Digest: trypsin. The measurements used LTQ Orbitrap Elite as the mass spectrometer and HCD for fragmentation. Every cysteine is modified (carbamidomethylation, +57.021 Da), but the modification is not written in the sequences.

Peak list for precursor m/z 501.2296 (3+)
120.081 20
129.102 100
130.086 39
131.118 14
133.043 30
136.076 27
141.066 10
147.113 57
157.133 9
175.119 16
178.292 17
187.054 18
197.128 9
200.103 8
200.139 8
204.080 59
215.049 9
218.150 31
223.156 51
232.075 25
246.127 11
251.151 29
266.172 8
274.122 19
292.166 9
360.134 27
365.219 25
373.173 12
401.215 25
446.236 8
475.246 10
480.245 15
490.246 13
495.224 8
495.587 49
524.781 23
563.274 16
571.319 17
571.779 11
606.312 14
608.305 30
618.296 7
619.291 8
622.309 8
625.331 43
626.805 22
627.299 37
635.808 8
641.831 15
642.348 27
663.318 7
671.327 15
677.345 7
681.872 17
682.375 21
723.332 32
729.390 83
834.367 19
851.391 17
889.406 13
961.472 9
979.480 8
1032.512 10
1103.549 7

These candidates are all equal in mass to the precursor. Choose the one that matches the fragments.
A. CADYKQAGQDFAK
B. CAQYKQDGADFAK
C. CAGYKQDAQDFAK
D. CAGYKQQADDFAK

Choose B, CAQYKQDGADFAK. In terms of matched b and y ions, the counts are 8 for A, 14 for B, 8 for C and 7 for D.

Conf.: very strong, 99%
Peak labels: 120.081 is imm. F, 129.102 is y1-H2O, 130.086 is y1-NH3, 133.043 is a1, 136.076 is imm. Y, 147.113 is y1, 200.103 is int AQ, 200.139 is y2-H2O, 204.080 is a2, 218.150 is y2, 232.075 is b2, 292.166 is int YK, 360.134 is b3, 365.219 is y3, 480.245 is y4, 490.246 is y9++, 495.224 is parent-H2O+++, 571.779 is y10++, 608.305 is y6, 626.805 is y11-H2O++, 627.299 is y11-NH3++, 635.808 is y11++, 671.327 is y12++, 723.332 is y7, 834.367 is y8-NH3, 851.391 is y8, 961.472 is y9-H2O, 979.480 is y9